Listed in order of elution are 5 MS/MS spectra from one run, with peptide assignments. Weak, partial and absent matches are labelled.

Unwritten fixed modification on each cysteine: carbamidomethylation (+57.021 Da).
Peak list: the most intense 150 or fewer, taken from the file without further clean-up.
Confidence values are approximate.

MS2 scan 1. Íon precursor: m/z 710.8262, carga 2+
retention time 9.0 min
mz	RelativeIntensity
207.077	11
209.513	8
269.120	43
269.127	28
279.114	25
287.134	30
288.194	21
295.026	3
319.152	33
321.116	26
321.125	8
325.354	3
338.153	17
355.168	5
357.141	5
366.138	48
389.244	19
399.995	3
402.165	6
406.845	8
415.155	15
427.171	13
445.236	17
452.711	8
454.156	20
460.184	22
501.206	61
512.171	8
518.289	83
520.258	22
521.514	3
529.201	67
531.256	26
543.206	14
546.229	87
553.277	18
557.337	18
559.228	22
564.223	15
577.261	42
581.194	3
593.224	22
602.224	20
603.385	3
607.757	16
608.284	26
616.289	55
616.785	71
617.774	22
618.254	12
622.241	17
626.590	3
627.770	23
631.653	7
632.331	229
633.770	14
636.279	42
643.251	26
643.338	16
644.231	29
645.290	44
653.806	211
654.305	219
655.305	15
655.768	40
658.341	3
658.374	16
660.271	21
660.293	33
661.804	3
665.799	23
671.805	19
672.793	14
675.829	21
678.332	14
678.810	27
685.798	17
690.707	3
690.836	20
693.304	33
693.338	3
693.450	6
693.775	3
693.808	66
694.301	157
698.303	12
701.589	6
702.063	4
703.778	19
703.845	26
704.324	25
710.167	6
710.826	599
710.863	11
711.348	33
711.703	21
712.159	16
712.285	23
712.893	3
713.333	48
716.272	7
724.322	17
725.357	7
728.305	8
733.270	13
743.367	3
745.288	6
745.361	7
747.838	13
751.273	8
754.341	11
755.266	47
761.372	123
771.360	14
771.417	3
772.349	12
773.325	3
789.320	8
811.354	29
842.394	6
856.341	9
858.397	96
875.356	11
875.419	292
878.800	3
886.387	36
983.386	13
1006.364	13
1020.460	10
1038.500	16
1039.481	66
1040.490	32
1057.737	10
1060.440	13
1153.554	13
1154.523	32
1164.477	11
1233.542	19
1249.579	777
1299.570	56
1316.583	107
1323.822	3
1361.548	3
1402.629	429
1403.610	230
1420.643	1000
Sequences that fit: unidentified

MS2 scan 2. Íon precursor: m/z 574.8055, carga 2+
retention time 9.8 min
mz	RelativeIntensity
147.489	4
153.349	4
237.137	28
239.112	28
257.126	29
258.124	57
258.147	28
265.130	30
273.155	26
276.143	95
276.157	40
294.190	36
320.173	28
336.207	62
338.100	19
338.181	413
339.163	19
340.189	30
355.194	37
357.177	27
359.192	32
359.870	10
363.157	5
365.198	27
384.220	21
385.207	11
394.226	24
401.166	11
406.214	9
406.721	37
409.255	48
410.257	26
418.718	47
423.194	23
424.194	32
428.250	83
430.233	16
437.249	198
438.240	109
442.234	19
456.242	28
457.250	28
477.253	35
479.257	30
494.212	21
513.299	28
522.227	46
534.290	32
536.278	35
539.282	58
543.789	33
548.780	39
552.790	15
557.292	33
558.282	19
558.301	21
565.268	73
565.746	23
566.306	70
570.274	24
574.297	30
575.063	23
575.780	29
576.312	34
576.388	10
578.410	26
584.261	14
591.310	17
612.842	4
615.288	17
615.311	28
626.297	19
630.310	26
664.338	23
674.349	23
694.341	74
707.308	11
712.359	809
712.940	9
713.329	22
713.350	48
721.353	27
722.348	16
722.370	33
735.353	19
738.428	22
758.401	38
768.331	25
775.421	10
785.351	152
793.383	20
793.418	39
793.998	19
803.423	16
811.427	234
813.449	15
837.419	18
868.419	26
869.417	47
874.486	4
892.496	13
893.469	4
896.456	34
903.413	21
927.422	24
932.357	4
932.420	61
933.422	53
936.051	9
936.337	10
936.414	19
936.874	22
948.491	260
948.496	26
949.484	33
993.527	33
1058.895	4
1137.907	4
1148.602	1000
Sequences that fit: no confident match

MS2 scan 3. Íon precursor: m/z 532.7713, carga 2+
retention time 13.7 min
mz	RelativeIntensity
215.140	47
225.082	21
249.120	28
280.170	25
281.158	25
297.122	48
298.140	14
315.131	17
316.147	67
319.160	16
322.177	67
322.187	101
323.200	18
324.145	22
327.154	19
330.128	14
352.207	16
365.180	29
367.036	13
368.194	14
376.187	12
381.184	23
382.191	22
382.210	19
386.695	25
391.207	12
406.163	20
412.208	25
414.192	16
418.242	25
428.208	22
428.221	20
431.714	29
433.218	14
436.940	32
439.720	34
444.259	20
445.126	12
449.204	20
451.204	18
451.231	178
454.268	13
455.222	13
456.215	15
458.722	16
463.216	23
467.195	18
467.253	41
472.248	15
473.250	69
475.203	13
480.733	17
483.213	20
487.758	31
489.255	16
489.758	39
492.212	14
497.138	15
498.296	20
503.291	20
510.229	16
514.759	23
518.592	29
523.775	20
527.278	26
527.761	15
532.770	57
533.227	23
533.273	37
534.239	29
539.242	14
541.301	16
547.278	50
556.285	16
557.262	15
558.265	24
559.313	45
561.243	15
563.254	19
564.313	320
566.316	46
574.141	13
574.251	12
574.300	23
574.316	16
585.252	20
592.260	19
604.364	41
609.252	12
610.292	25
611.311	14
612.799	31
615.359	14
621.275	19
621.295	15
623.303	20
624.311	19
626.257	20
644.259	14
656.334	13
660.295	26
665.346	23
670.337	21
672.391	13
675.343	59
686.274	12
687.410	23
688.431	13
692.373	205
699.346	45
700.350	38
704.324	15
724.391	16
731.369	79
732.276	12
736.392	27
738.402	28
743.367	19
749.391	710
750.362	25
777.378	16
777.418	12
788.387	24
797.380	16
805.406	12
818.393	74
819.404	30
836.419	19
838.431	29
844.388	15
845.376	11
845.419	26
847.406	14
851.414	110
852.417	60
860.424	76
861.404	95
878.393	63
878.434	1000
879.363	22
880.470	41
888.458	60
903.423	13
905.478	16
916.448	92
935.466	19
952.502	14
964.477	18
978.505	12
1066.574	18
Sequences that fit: none found

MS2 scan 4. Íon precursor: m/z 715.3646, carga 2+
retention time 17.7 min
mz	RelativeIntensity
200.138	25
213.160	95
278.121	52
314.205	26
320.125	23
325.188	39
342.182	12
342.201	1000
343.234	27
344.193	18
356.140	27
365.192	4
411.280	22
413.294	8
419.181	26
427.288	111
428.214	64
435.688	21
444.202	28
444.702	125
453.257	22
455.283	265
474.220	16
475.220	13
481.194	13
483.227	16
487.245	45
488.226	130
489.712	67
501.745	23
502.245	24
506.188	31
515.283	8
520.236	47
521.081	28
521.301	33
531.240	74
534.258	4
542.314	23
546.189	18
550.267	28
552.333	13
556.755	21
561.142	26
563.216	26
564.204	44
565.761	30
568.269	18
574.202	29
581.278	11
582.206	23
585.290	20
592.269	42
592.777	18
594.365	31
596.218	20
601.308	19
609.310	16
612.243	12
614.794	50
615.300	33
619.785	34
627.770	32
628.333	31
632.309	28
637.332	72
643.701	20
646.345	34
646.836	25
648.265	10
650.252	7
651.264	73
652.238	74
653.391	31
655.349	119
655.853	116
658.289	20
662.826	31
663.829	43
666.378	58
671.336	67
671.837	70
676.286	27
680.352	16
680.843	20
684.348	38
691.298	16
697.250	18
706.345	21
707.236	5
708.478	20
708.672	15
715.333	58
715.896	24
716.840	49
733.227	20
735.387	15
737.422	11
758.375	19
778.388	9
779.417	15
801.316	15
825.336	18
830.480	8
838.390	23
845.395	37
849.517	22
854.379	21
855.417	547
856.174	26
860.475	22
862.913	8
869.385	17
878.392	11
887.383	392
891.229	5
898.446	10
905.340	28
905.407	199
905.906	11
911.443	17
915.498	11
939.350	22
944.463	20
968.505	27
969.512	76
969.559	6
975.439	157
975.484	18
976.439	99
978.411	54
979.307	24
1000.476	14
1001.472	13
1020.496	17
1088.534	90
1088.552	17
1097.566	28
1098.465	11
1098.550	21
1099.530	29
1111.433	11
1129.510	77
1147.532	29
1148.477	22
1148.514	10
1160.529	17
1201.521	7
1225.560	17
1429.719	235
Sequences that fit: unidentified

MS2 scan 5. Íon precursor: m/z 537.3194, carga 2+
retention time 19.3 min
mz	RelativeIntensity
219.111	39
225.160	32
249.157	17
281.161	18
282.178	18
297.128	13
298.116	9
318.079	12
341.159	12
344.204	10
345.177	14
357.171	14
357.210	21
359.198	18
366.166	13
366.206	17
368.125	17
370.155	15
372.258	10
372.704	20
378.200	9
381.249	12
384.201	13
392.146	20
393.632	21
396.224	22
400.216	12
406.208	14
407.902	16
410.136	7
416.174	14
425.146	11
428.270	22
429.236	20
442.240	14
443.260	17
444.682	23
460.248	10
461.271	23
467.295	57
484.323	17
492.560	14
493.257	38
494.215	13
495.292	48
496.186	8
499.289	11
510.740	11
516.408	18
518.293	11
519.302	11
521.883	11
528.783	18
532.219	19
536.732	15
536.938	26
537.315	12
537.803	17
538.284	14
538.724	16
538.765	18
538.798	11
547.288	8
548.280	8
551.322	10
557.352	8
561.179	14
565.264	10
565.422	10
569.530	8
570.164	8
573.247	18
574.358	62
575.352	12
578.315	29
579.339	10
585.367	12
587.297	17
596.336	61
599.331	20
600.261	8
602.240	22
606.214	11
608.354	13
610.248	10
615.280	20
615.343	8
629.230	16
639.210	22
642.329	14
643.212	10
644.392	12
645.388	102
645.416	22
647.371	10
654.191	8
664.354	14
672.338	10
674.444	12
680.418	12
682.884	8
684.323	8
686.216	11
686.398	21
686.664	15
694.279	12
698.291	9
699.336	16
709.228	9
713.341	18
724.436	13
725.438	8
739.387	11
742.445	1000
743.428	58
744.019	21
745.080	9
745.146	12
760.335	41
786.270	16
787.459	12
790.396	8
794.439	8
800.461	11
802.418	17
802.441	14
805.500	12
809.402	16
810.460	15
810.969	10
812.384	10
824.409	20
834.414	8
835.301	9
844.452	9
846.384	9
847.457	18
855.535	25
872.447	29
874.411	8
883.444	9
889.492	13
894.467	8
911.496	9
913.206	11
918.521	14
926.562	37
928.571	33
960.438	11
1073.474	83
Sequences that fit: no confident match

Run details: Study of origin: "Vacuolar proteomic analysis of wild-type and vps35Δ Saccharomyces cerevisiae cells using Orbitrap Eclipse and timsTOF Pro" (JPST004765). The sample was obtained from Saccharomyces cerevisiae. Sample details: strain: BY4741; material: isolated vacuoles; genotype: wild type; time: stationary phase. The proteins underwent trypsin digestion.